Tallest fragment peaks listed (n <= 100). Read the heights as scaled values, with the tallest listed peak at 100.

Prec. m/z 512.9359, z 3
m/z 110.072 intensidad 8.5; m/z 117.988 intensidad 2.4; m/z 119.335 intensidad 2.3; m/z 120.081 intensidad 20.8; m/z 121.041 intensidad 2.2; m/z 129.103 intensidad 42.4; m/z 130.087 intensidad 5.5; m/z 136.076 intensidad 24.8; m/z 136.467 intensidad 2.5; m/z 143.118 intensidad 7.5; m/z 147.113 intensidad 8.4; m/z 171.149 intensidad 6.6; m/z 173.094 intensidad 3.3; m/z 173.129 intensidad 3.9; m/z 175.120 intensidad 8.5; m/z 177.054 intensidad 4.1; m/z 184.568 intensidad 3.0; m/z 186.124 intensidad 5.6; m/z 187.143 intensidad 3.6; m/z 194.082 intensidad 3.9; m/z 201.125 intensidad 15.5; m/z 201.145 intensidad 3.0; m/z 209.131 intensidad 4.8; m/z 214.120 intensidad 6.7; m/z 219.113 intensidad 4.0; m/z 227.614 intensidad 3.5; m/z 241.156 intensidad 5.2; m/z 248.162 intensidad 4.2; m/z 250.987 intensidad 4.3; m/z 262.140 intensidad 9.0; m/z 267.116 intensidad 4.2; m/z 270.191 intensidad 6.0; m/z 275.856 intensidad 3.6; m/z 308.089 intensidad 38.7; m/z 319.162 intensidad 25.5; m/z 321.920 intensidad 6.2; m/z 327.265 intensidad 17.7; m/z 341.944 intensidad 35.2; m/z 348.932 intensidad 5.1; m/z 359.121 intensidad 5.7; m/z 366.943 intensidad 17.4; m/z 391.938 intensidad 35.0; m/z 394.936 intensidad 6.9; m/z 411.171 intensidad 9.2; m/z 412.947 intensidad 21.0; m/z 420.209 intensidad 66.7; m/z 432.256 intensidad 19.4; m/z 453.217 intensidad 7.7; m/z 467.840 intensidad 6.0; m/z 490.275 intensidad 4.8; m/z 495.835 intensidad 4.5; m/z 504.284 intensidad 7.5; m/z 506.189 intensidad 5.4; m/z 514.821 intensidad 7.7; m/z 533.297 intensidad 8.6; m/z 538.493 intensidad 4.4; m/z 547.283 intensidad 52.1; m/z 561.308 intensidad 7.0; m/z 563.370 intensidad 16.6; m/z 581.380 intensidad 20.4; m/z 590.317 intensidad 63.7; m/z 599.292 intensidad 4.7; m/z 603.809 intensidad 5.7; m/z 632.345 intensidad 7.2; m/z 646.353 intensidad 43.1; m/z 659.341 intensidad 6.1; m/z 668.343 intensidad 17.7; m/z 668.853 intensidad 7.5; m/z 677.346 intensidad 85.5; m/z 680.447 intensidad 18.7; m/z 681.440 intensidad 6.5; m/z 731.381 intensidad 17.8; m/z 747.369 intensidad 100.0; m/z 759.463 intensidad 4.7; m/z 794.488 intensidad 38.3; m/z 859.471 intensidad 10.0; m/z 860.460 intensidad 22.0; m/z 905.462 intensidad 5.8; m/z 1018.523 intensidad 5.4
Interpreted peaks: 120.081 = imm. F; 129.103 = y1-H2O; 130.087 = y1-NH3; 147.113 = y1; 186.124 = b3-H2O^2; 262.140 = y2; 319.162 = y3; 359.121 = int(DGAD); 420.209 = y4; 504.284 = b4; 533.297 = y5; 561.308 = b5; 590.317 = y6; 632.345 = b6; 659.341 = y7-H2O; 677.346 = y7; 747.369 = b7; 860.460 = b8; 905.462 = y9
Best hit: KIFDGADLSGITGDK
Estimated confidence: 0.99
Mods: none | Chemical formula: C67H109N17O24 | Precursor error: +1.8 ppm | Matched intensity: 43% | Backbone bonds with an ion: 11 of 14 | Source protein: Blood meal-induced serine protease inhibitor (A0A068EU07) | Protein positions: 309-323 | Measured neutral mass: 1535.786 Da | Order not fixed by the main ion series: K1-D4

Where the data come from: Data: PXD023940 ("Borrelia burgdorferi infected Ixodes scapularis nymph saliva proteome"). Sample conditions: organism: Ixodes scapularis; material: saliva. The digest was prepared with trypsin. Spectra from Q Exactive.